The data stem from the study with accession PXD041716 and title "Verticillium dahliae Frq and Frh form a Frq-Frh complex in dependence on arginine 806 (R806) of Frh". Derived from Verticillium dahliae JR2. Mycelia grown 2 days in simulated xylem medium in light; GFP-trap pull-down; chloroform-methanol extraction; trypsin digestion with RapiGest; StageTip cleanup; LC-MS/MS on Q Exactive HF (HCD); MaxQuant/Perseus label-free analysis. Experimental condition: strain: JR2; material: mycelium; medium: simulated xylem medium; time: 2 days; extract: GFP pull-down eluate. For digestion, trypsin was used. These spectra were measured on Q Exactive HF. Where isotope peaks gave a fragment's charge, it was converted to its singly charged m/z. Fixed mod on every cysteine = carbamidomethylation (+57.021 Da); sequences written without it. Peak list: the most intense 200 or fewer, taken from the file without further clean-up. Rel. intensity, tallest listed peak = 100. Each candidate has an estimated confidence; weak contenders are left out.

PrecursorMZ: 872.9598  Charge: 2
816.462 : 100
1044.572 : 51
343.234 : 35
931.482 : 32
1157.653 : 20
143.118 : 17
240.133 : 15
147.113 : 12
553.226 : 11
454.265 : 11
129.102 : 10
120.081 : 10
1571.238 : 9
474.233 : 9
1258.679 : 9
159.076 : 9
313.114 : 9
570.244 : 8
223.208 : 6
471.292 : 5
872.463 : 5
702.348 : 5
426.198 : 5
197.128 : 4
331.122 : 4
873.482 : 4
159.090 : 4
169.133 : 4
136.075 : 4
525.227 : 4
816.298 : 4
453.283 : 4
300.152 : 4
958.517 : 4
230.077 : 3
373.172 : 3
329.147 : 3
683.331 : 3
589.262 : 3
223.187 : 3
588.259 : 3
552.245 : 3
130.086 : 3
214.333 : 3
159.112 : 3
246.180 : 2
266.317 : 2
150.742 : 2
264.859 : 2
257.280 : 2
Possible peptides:
* ASVDNTILDPTFQPVK, probability 0.99
Elemental formula: C78H125N19O26; Mass error: +0.4 ppm; Share of listed intensity explained: 76%; Bond coverage: 10 of 15; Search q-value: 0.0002; Taxon: Verticillium dahliae; Observed mass: 1743.905 Da; Residues the ladder does not order: A1-S2, V3-D4, N5-T6, P10-F12
Labelled peaks:
- 147.113: y1
- 246.180: y2
- 343.234: y3
- 471.292: y4
- 816.462: y7
- 931.482: y8
- 1044.572: y9
- 1157.653: y10
- 159.076: b2
- 373.172: b4
- 588.259: b6
- 129.102: y1-18
- 130.086: y1-17
- 453.283: y4-18
- 454.265: y4-17
- 240.133: b3-18
- 570.244: b6-18
- 683.331: b7-18
- 169.133: int(PV-28)
- 197.128: int(PV)
- 230.077: int(DN)
- 313.114: int(DNT-18)
- 329.147: int(VDN)
- 331.122: int(DNT)
- 474.233: int(PTFQ)
- 120.081: imm. F